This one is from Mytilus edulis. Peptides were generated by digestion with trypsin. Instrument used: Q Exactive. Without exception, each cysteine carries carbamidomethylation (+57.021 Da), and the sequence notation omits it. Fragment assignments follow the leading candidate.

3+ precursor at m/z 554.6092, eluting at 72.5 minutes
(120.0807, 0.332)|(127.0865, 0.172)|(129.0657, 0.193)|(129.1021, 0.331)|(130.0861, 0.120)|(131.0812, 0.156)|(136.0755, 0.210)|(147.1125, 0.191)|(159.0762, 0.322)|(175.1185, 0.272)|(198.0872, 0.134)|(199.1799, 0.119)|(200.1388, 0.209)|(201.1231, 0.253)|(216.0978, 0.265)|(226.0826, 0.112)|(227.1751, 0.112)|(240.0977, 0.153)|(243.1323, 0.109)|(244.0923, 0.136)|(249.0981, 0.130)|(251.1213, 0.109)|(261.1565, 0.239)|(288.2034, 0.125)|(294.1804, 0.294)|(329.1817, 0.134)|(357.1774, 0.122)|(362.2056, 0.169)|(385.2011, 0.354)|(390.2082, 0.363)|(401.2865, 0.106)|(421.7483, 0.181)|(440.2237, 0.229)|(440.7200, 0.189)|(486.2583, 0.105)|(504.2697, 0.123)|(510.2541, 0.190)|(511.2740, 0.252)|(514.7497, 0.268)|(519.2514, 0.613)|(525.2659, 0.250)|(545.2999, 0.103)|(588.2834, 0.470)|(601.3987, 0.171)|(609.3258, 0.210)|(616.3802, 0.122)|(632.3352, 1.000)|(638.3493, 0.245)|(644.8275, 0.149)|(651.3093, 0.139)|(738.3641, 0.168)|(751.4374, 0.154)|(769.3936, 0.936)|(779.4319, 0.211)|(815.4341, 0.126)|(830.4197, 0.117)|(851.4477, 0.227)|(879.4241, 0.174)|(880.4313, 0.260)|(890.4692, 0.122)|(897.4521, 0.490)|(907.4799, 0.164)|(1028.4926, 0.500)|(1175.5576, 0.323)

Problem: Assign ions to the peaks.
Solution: {"y1 +R": 175.1185, "y3 +SQ": 390.2082, "y4 +E": 519.2514, "y5 +L": 632.3352, "y6 +H": 769.3936, "y6 2+": 385.2011, "y7 +Q": 897.4521, "y8 +M": 1028.4926, "y8 2+": 514.7497, "y9 +F": 1175.5576, "y9 2+": 588.2834, "y10 2+ +L": 644.8275, "b2 +TG": 159.0762, "y4-H2O 2+": 251.1213, "y7-NH3": 880.4313, "y7-H2O 2+": 440.2237, "y7-NH3 2+": 440.7200, "a2": 131.0812, "TN-H2O internal": 198.0872, "TN internal": 216.0978, "LE internal": 243.1323, "TNL internal": 329.1817, "imm(F)": 120.0807}

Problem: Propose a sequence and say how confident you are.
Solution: {"TGTNLFMQHLESQR": "99%"}

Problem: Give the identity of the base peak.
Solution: For m/z 632.3352, the assignment is y5: the last 5 residues (LESQR), charge 1+.

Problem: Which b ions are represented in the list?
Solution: b2.